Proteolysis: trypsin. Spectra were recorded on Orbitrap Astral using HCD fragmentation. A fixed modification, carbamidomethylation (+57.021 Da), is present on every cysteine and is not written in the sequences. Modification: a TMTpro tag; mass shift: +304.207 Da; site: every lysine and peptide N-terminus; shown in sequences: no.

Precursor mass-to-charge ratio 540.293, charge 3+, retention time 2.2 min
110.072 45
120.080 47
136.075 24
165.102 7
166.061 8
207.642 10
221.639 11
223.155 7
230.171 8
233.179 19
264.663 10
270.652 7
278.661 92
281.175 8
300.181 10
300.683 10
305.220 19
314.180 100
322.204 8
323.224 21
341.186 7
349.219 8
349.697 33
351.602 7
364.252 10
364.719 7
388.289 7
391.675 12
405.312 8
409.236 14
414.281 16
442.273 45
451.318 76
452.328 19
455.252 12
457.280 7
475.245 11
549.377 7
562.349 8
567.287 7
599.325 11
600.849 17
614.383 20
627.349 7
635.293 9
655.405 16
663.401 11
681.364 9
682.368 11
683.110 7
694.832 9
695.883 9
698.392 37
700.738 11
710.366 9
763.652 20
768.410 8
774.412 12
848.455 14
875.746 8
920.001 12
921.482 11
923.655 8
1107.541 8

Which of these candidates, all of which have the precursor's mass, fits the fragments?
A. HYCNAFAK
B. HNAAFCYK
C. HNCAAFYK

B.

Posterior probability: 0.99
Matched peaks:
- 110.072: imm H
- 120.080: imm F
- 136.075: imm Y
- 221.639: b1++
- 278.661: b2++
- 314.180: b3++
- 341.186: b4-NH3++
- 349.697: b4++
- 414.281: a1
- 442.273: b1
- 451.318: y1
- 614.383: y2
- 627.349: b3
- 681.364: b4-NH3
- 698.392: b4
- 774.412: y3
- 921.482: y4